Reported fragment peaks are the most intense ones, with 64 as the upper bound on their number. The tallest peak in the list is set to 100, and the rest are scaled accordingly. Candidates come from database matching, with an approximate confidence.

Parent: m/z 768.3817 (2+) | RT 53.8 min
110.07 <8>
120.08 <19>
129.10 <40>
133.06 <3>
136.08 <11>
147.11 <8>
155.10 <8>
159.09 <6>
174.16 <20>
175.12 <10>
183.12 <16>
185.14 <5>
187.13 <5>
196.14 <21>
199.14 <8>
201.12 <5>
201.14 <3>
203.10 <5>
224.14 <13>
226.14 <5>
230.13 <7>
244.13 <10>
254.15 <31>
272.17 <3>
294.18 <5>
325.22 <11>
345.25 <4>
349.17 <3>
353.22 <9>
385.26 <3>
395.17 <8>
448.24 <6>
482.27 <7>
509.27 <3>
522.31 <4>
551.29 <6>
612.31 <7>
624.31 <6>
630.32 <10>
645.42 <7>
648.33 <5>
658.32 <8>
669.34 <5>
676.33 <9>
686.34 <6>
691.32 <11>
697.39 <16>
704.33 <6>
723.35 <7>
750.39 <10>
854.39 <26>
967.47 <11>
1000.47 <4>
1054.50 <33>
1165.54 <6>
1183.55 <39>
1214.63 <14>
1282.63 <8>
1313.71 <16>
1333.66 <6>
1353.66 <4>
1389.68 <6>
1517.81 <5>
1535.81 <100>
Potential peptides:
- (+26)-VGAVESLYQDMAAR, 80%
Measured neutral mass: 1534.749 Da
Explained peaks: immonium Y = 136.08; y1+ = 175.12; b3+ = 254.15; a4+ = 325.22; b4+ = 353.22; y4+ = 448.24; b5+ = 482.27; b6-H2O+ = 551.29; y6+ = 691.32; y7+ = 854.39; y8+ = 967.47; y9+ = 1054.50; y10-H2O+ = 1165.54; y10+ = 1183.55; y11+ = 1282.63; y12+ = 1353.66

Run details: The protease used was trypsin.